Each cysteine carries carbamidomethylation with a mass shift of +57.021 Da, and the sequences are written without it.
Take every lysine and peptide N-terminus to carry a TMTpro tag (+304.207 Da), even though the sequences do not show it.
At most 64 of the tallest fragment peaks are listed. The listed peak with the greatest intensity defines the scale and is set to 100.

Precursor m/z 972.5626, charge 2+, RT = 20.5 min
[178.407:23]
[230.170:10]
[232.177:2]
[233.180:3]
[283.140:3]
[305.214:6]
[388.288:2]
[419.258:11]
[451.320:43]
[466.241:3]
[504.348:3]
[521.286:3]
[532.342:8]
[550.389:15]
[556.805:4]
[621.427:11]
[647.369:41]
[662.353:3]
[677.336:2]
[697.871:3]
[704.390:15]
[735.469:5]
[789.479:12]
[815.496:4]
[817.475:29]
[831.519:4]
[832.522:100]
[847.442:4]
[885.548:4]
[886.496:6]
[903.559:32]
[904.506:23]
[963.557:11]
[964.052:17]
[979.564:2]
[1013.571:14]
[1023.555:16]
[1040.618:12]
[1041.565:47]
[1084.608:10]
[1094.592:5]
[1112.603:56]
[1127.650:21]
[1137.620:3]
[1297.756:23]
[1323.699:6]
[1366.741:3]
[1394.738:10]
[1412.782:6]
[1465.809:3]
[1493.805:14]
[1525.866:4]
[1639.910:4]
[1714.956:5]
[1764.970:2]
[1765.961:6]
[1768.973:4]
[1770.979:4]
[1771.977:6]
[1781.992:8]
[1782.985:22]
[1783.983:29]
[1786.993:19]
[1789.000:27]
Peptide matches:
1. NLDGISHAPNAVK - 99%
Modified residues: only the fixed ones | Matched intensity: 77% | Backbone bonds with an ion: 12 of 12 | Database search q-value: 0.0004 | Source protein: Gamma-glutamyl hydrolase (GGH, Q92820) | Location: 254-266 | Organism: Homo sapiens
Annotation: int APN = 283.140, intact tag = 305.214, b1 = 419.258, y1 = 451.320, a2 = 504.348, b7 2+ = 521.286, b2 = 532.342, y2 = 550.389, b8 2+ = 556.805, y3 = 621.427, b3 = 647.369, b10 2+ = 662.353, b11 2+ = 697.871, b4 = 704.390, y4 = 735.469, a5 = 789.479, y5-NH3 = 815.496, b5 = 817.475, y5 = 832.522, b6-H2O = 886.496, y6 = 903.559, b6 = 904.506, prec-H2O 2+ = 963.557, prec-NH3 2+ = 964.052, a7 = 1013.571, b7-H2O = 1023.555, y7 = 1040.618, b7 = 1041.565, a8 = 1084.608, b8-H2O = 1094.592, b8 = 1112.603, y8 = 1127.650, y10 = 1297.756, b10 = 1323.699, a11 = 1366.741, b11 = 1394.738, y11 = 1412.782, a12 = 1465.809, b12 = 1493.805, y12 = 1525.866

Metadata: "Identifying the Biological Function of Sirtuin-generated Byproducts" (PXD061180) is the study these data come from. Species of origin: Homo sapiens. Recorded for this sample: strain: HCT116; material: cell lysate; extract: soluble fraction after 48-58 °C heat gradient; multiplexed treatments: water control, O-acetyl-ADP-ribose, ADP-ribose, nicotinamide, NAD, AMP (1 mM each). Enzymatic digestion was performed using trypsin. Acquisition: HCD on Orbitrap Fusion Lumos.